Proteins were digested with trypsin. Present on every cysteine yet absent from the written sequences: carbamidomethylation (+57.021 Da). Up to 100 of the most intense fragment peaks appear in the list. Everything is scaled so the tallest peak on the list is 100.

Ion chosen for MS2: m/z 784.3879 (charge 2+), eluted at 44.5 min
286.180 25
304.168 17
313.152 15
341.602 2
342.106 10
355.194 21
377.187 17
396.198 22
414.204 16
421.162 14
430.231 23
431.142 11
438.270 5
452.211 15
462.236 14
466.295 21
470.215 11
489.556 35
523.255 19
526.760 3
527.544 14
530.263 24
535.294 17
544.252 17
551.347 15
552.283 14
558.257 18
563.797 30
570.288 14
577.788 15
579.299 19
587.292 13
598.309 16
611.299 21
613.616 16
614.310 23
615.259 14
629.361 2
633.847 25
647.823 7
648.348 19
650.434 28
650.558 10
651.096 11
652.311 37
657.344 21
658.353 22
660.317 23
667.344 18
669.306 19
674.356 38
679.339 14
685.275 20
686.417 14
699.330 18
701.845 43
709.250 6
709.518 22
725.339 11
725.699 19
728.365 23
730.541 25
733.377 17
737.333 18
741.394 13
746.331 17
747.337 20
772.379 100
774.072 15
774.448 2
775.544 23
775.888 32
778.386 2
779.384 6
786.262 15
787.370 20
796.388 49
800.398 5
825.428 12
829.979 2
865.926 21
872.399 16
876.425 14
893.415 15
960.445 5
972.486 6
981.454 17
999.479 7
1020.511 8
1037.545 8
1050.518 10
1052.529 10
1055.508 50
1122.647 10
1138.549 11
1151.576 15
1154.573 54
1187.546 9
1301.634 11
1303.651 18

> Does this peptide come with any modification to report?
No modifications to list.

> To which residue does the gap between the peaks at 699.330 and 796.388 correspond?
Here the gap is 97.058, a match for proline (P) with its residue mass of 97.053.

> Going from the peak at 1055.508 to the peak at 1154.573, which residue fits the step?
Here the gap is 99.065, a match for valine (V) with its residue mass of 99.068.

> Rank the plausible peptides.
#1 DSKVNLDPEGVFTF (99%)

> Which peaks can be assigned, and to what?
b7 = 772.38, b11 = 1154.57, b10 = 1055.51, y7 = 796.39, b13(2+) = 701.85, y12-18(2+) = 674.36, int. PEGVF = 530.26, b4 = 430.23, y3-18 = 396.20, b6 = 657.34, y6 = 699.33, int. GVF = 304.17, b9-17 = 981.45, y3 = 414.20, b3-18 = 313.15, b11(2+) = 577.79, y8-18 = 893.42, y5 = 570.29, y5-18 = 552.28, y10 = 1138.55, b12 = 1301.63, a6 = 629.36, y7-18 = 778.39

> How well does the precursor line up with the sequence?
The m/z should be 784.3856 in theory, so the error is +3.0 ppm.

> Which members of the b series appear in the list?
b4, b6, b7, b10, b11, b12 and b13.

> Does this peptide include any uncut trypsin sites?
1, after K3.

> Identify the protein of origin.
Co-chaperone protein p23 (LOC104220652, A0A1U7VU22, Nicotiana sylvestris), residues 27 to 40; the same sequence is also encoded elsewhere (other genes: 1).